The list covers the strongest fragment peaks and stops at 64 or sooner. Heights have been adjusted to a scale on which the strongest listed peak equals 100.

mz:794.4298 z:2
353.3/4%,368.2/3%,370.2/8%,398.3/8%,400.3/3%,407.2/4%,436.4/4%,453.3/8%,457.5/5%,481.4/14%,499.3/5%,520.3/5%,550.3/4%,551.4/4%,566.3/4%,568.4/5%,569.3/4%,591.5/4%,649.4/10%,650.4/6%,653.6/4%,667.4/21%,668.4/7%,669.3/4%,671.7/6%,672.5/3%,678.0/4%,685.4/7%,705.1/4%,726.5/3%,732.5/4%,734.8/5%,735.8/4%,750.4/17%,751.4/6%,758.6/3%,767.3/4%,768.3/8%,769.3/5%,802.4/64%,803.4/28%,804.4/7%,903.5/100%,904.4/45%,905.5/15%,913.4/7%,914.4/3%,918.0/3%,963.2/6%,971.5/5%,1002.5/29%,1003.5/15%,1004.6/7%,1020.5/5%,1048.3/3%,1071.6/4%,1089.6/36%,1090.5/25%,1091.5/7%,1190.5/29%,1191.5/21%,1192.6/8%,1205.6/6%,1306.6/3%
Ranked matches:
#1 VGAGLTSVTPNALMTR 99%
Mods: none
Elemental formula: C67H118N20O22S
Error: +0.0 ppm
Cleavages seen: 7 of 15
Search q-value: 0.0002
Protein: Pyrroline-5-carboxylate reductase (TCDM_02525, V5BVR2)
Order not shown by the fragments: V1-L5, P10-A12, M14-R16
Fragment annotation:
m/z 370.2: a5
m/z 398.3: b5
m/z 407.2: y3
m/z 481.4: b6-H2O
m/z 499.3: b6
m/z 520.3: y4
m/z 568.4: b7-H2O
m/z 667.4: b8-H2O
m/z 668.4: b8-H2O 13C
m/z 685.4: b8
m/z 768.3: b9-H2O
m/z 769.3: b9-H2O 13C
m/z 802.4: y7
m/z 803.4: y7 13C
m/z 903.5: y8
m/z 904.4: y8 13C
m/z 1002.5: y9
m/z 1003.5: y9 13C
m/z 1071.6: y10-H2O
m/z 1089.6: y10
m/z 1090.5: y10 13C
m/z 1190.5: y11
m/z 1191.5: y11 13C

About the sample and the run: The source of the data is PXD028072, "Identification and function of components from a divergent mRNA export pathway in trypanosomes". Taxonomy: Trypanosoma cruzi Dm28c. Sample details: strain: Dm28c; genotype: wild type. Enzyme: trypsin. Spectra were acquired on LTQ Orbitrap XL ETD. Fragment tolerance: 0.5 m/z.